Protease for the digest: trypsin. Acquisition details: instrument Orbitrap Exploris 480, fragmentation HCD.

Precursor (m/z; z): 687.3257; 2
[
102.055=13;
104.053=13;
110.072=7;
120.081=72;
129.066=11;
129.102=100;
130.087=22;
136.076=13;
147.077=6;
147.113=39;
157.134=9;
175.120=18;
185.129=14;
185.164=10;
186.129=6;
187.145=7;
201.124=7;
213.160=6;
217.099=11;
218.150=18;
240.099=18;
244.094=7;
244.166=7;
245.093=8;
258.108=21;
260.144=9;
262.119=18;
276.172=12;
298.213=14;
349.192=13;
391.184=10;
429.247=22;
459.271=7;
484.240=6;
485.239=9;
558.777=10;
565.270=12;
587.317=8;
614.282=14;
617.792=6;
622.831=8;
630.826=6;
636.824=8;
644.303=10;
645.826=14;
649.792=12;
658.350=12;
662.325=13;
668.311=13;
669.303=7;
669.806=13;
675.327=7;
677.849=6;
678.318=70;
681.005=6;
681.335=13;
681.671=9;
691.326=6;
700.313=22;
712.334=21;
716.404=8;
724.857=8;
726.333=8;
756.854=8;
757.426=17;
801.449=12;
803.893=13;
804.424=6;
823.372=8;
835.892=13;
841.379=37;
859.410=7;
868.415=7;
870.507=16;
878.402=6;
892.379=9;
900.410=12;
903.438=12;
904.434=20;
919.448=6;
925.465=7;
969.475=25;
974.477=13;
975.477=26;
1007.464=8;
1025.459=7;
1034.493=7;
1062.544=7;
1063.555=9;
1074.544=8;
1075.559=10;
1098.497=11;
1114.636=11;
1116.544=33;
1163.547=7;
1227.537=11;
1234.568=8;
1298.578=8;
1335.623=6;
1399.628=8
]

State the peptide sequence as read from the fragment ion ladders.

Neutral precursor mass: 1372.637 Da, from m/z 687.3257 at charge 2+.

y ions in order from the C-terminus, measured from water plus a proton (19.018):
y1 147.113: +128.095 = K
y2 218.150: +71.037 = A
y3 349.192: +131.042 = M
y5 565.270: +216.078 = perhaps C + L/I, or D + T, or E + S (order unknown)
y6 712.334: +147.064 = F
y7 841.379: +129.045 = E
y8 969.475: +128.096 = K
y9 1116.544: +147.069 = F
From the last y ion to the intact peptide (MH+): 257.10 = perhaps A + W, or E + Q (order unknown)

b series, read from the N-terminus, beginning at a proton (1.007):
b2 258.108: +257.101 = perhaps A + W, or E + Q (order unknown)
b(n) 662.325: +404.217 = a gap, left open
b(n) 1025.459: +363.134 = a gap, left open
b(n) 1227.537: +202.078 = perhaps A + M, or C + V, or D + S, or T + T (order unknown)
Interval from the last b ion to the full peptide (MH+ less H2O): 128.10 = K

Result: <gap 257.101>FKEF<gap 216.078>MAK, incomplete where a mass is shown.

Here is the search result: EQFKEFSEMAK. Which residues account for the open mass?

257.101 Da is EQ, whose residues add up to 257.101.
216.078 Da is SE, whose residues add up to 216.075.
Its calculated mass is 1372.633 Da, and the precursor gives 1372.637.

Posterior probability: 0.99
Fragment ions: {"y1": 147.113, "y2": 218.150, "y3": 349.192, "y5": 565.270, "y6": 712.334, "y7": 841.379, "y8": 969.475, "y8^2": 485.239, "y9": 1116.544, "y9^2": 558.777, "b2": 258.108, "b5": 662.325, "b8": 1025.459, "b10": 1227.537, "b10^2": 614.282, "y1-H2O": 129.102, "y1-NH3": 130.087, "y2-NH3": 201.124, "y7-H2O": 823.372, "b2-H2O": 240.099, "b5-H2O": 644.303, "b7-H2O": 878.402, "b8-H2O": 1007.464, "a1": 102.055, "precursor-H2O^2": 678.318, "immonium M": 104.053, "immonium F": 120.081}